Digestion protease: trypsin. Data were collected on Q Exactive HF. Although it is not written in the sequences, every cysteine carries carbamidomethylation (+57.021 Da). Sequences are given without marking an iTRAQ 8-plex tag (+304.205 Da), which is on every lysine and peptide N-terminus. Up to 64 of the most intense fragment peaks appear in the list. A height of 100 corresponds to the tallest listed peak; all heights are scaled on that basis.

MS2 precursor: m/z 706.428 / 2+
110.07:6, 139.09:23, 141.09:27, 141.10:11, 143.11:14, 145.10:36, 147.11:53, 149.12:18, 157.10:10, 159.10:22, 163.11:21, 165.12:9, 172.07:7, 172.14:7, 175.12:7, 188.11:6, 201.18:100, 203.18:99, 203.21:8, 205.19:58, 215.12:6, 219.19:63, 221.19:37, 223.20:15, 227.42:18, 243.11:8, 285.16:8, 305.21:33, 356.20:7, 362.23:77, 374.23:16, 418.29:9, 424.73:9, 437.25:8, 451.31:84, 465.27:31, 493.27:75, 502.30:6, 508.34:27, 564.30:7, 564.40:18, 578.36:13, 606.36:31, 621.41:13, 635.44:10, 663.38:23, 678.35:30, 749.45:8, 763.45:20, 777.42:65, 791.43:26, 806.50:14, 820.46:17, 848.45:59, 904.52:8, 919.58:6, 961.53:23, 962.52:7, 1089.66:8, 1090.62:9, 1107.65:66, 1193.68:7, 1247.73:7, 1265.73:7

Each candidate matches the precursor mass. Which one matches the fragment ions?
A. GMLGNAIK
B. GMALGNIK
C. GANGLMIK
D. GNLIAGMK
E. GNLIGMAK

Which one? A, GMLGNAIK. Compare the matched b and y ions: 12 for A, 8 for B, 5 for C, 3 for D and 3 for E.

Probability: 99%
Annotation: 451.31 is y1 | 362.23 is b1 | 493.27 is b2 | 777.42 is b5 | 848.45 is b6 | 305.21 is intact tag | 606.36 is b3 | 465.27 is a2 | 663.38 is b4 | 961.53 is b7 | 564.40 is y2 | 820.46 is a6 | 806.50 is y5 | 578.36 is a3 | 635.44 is y3 | 243.11 is int. GNA | 919.58 is y6